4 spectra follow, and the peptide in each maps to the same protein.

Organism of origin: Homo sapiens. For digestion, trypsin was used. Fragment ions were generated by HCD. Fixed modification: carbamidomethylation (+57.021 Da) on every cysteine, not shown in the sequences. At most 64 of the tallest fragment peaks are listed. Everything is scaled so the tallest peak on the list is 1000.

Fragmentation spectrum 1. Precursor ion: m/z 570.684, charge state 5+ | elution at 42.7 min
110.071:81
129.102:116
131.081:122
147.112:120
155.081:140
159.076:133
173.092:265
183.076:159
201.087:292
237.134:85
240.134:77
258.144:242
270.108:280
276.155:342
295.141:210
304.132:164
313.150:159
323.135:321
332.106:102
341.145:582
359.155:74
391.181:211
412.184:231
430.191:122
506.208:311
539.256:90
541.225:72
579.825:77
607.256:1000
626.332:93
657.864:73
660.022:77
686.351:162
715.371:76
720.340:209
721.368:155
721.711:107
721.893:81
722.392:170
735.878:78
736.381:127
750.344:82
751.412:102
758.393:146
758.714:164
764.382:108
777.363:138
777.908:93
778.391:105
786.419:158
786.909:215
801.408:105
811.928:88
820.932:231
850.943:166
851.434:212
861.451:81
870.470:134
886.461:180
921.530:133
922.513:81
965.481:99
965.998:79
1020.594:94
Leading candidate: EASAAEEADVHVAVVVRPGNAGLTDDEK
ID confidence: confident, 99%
Peak annotations:
110.071 H immonium
129.102 y1-H2O
131.081 internal-AS-CO
147.112 y1
155.081 internal-PG
159.076 internal-AS
173.092 a2
183.076 b2-H2O
201.087 b2
237.134 internal-VH
258.144 y2-H2O
270.108 b3-H2O
276.155 y2
304.132 y5²⁺
332.106 internal-TDD
341.145 b4-H2O
359.155 b4
391.181 y3
412.184 b5-H2O
430.191 b5
506.208 y4
541.225 b6-H2O
607.256 y5
626.332 y18³⁺
686.351 y13²⁺
720.340 y6
735.878 y14²⁺
736.381 y14²⁺+i
777.363 y7
811.928 y16-H2O²⁺
820.932 y16²⁺
870.470 y17²⁺

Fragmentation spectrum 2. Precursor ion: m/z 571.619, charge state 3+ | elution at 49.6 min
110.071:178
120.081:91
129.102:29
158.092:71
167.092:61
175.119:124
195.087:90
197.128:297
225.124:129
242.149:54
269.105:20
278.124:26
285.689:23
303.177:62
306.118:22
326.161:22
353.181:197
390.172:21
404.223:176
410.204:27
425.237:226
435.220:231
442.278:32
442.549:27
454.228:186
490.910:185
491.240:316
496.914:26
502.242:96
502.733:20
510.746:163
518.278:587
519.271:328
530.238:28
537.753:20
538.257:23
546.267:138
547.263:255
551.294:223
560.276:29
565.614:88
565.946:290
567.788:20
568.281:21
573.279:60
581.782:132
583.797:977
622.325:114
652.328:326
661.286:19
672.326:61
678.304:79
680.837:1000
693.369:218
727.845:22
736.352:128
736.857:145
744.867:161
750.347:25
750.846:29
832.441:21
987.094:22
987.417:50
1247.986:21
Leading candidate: [Gln->pyro-Glu]-QLQGHMWRAAFTAGR
ID confidence: confident, 99%
Peak annotations:
110.071 H immonium
120.081 F immonium
158.092 y1-NH3
167.092 internal-GH-CO
175.119 y1
195.087 internal-GH
197.128 a2
225.124 b2
242.149 internal-LQ
269.105 internal-HM
303.177 y3
353.181 b3
404.223 y4
410.204 b4
425.237 y8²⁺
454.228 y12³⁺
496.914 y13³⁺
510.746 b8²⁺
518.278 y9²⁺
519.271 a5
530.238 b5-NH3
537.753 b9-NH3²⁺
538.257 b9-NH3²⁺+i
546.267 b9²⁺
547.263 b5
551.294 y5
565.614 parent-H2O³⁺
565.946 parent-NH3³⁺
581.782 b10²⁺
583.797 y10²⁺
622.325 y6
652.328 y11²⁺
672.326 y12-NH3²⁺
678.304 b6
680.837 y12²⁺
693.369 y7
736.352 y13-NH3²⁺
736.857 y13-NH3²⁺+i
744.867 y13²⁺
832.441 y8-NH3

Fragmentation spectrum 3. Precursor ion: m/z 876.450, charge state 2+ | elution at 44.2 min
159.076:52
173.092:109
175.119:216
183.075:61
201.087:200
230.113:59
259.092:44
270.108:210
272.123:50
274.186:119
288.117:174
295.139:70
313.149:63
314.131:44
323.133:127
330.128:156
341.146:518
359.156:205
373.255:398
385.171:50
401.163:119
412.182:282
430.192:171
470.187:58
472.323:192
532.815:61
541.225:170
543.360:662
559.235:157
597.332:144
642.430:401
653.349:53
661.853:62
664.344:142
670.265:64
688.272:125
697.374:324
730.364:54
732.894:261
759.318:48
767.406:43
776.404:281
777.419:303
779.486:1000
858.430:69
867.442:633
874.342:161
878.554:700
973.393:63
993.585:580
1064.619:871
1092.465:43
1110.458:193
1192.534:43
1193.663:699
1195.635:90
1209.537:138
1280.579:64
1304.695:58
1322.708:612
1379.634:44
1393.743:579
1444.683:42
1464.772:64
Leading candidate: EASAAEEADVHVAVVVR
ID confidence: confident, 99%
Peak annotations:
159.076 internal-AS
173.092 a2
175.119 y1
183.075 b2-H2O
201.087 b2
230.113 internal-ASA
259.092 internal-EE
270.108 b3-H2O
272.123 internal-AAE
274.186 y2
288.117 b3
330.128 internal-AEE
341.146 b4-H2O
359.156 b4
373.255 y3
401.163 internal-AAEE
412.182 b5-H2O
430.192 b5
472.323 y4
532.815 y10²⁺
541.225 b6-H2O
543.360 y5
559.235 b6
597.332 y11²⁺
642.430 y6
653.349 y12-NH3²⁺
661.853 y12²⁺
670.265 b7-H2O
688.272 b7
697.374 y13²⁺
732.894 y14²⁺
759.318 b8
767.406 y15-H2O²⁺
776.404 y15²⁺
779.486 y7
867.442 parent-H2O²⁺
874.342 b9
878.554 y8
993.585 y9
1064.619 y10
1092.465 b11-H2O
1110.458 b11
1193.663 y11
1209.537 b12
1280.579 b13
1304.695 y12-H2O
1322.708 y12
1379.634 b14
1393.743 y13
1464.772 y14

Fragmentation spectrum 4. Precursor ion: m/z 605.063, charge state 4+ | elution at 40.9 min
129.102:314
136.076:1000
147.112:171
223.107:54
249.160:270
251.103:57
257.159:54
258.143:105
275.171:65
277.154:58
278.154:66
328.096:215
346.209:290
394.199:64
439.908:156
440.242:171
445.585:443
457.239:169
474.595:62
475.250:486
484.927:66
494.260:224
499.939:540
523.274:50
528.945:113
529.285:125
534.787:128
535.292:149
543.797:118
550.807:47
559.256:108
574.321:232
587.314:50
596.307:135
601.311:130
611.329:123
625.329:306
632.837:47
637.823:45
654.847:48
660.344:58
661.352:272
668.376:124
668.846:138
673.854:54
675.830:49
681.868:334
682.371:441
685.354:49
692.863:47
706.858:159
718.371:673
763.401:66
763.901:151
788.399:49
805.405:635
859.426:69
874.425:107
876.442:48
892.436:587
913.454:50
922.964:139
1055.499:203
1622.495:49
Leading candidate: KWREAGMKVYIYSSGSVEAQK
ID confidence: confident, 99%
Peak annotations:
129.102 y1-H2O
136.076 Y immonium
147.112 y1
223.107 internal-YS-CO
249.160 internal-YI-CO
251.103 internal-YS
257.159 y2-H2O
258.143 y2-NH3
275.171 y2
277.154 internal-YI
346.209 y3
394.199 y8-H2O²⁺
457.239 y4-H2O
475.250 y4
494.260 b8²⁺
534.787 b9-H2O²⁺
535.292 b9-H2O²⁺+i
543.797 b9²⁺
574.321 y5
625.329 b10²⁺
661.352 y6
681.868 b11²⁺
682.371 b11²⁺+i
706.858 y13-H2O²⁺
718.371 y7
763.401 b12²⁺
805.405 y8
859.426 b7
874.425 y9-H2O
892.436 y9
913.454 b16-H2O²⁺
1055.499 y10

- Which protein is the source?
  Enolase-phosphatase E1 (ENOPH1, Q9UHY7).

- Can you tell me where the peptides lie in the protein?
  QLQGHMWRAAFTAGR (112-126), KWREAGMKVYIYSSGSVEAQK (141-161), EASAAEEADVHVAVVVR (216-232), EASAAEEADVHVAVVVRPGNAGLTDDEK (216-243).

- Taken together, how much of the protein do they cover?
  They account for 64 of the protein's 261 residues (25%).